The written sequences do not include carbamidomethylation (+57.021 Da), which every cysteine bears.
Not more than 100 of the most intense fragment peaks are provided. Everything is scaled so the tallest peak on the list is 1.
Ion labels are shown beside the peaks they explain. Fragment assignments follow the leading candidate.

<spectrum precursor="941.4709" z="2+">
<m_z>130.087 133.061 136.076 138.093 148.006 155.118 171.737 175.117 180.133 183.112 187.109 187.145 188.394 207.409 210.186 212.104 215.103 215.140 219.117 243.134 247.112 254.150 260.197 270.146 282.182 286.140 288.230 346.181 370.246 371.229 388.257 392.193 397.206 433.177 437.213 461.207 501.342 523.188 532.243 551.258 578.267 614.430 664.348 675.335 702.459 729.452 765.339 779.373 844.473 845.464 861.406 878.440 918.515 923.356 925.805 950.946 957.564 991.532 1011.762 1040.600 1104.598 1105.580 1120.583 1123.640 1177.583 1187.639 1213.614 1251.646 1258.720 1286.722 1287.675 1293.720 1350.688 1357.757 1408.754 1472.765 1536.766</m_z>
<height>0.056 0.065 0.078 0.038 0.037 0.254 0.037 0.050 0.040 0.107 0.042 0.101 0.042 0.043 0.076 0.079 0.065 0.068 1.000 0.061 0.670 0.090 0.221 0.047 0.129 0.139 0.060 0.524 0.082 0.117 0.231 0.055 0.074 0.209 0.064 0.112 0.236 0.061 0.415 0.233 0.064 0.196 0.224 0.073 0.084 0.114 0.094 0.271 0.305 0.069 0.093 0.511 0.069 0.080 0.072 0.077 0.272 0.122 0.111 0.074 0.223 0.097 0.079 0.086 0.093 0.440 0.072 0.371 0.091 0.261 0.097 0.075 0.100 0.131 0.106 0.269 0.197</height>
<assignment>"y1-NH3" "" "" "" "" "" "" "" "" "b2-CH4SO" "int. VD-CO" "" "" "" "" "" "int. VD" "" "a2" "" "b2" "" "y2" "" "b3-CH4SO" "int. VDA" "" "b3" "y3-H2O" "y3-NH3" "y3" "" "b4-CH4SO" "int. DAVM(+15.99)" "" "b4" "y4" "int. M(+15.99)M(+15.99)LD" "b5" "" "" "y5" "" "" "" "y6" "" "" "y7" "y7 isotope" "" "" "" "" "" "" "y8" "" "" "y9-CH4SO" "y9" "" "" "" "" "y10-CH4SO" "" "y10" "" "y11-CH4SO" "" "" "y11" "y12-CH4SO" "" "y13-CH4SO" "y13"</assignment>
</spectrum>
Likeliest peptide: M(+15.99)VVDAVM(+15.99)M(+15.99)LDDLLQLK (prob. 0.99)
PTMs: oxidation on M1, oxidation on M7 and oxidation on M8 | Elemental formula: C80H140N18O27S3 | Matched intensity: 63% | Bond coverage: 13 of 15 | Source protein: T-complex protein 1 subunit eta (CCT7, Q99832) | Position in protein: 178-193 | Neutral mass: 1880.927 Da

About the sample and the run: The specimen is from Homo sapiens. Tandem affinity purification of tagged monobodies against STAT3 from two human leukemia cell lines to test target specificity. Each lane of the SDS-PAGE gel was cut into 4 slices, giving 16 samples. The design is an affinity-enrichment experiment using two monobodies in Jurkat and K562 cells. The instrument used was Q Exactive.